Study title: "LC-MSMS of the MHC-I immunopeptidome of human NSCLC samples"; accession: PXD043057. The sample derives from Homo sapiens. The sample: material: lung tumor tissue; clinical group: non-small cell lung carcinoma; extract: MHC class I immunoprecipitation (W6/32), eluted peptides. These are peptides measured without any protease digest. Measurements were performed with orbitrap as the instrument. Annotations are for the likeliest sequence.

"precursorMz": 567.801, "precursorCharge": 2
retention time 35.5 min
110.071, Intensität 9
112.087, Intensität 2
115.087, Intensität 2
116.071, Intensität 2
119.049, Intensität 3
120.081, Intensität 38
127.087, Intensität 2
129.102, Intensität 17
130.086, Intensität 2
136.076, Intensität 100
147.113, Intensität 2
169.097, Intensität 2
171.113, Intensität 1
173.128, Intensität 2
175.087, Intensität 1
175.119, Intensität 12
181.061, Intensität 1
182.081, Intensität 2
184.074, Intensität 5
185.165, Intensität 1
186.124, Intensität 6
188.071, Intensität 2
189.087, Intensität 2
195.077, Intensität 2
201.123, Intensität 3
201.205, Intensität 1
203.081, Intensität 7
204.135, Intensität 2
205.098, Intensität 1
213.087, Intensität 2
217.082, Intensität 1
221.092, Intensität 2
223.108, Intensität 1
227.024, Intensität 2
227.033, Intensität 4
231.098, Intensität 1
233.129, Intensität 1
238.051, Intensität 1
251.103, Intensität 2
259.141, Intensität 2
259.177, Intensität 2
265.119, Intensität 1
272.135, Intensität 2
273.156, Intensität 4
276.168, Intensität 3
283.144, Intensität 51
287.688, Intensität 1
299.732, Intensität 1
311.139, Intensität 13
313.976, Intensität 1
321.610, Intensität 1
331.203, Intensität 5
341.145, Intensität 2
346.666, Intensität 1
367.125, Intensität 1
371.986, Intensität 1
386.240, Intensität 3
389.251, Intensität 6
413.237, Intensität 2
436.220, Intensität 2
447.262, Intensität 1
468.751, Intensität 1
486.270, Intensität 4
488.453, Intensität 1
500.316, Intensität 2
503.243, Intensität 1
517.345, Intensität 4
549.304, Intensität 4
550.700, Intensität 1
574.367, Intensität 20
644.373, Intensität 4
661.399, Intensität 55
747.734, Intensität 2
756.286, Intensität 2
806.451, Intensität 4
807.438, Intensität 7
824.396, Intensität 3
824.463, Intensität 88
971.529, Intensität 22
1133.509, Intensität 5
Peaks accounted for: 136.08 = immonium Y; 824.46 = y7; 661.40 = y6; 283.14 = a2; 120.08 = immonium F; 971.53 = y8; 574.37 = y5; 311.14 = b2; 175.12 = y1; 807.44 = y7-NH3; 186.12 = GK internal; 389.25 = y3; 331.20 = y6²⁺; 644.37 = y6-NH3; 806.45 = y7-H2O; 486.27 = y8²⁺; 517.35 = y4; 273.16 = SGK internal; 386.24 = SGKI internal; 276.17 = y2; 251.10 = YS internal; 500.32 = y4-NH3; 259.14 = y2-NH3; 259.18 = y4²⁺; 112.09 = immonium R-NH3; 436.22 = YSGK internal; 223.11 = YS-CO internal; 287.69 = y5²⁺
Ranking: {"YFYSGKITR": "99%"}
Chemical formula: C54H79N13O14
Calculated mass: 1133.5869 Da
Intensity explained: 79%
Bond coverage: 8 of 8
Protein's organism: Homo sapiens